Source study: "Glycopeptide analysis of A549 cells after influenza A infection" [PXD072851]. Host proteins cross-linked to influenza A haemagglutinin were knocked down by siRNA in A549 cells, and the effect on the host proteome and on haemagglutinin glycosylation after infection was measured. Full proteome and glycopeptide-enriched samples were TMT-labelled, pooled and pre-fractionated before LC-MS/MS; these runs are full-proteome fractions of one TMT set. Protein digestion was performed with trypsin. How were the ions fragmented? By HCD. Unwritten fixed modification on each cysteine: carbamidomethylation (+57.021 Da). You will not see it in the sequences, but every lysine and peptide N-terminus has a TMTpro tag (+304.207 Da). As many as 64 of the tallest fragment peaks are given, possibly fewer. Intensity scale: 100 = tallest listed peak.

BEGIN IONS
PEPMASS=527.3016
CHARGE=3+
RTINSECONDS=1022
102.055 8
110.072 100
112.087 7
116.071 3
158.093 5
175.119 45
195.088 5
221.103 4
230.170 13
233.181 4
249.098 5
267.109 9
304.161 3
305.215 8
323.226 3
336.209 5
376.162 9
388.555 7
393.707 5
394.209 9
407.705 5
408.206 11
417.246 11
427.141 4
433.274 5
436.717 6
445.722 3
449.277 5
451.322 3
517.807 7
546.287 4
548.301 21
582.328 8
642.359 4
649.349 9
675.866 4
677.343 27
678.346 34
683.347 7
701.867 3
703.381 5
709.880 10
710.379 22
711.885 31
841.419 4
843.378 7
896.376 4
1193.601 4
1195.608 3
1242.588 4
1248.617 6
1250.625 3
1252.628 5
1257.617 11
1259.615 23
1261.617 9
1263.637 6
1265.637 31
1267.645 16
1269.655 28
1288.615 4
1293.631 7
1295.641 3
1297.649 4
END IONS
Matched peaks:
y1	175.119
y2	304.161
y3	417.246
y4	546.287
y5	683.347
y6	843.378
b2^2	449.277
b3^2	517.807
b4^2	582.328
y1-NH3	158.093
int(CHE)	427.141
E immonium	102.055
H immonium	110.072
R-NH3 immonium	112.087
tag ion	305.215
Call: KCHEIER, probability 99%
Mods: only the fixed ones
Molecular formula: C55[13C]14H116N16[15N]4O19S
Species: Homo sapiens
Order not fixed by the main ion series: none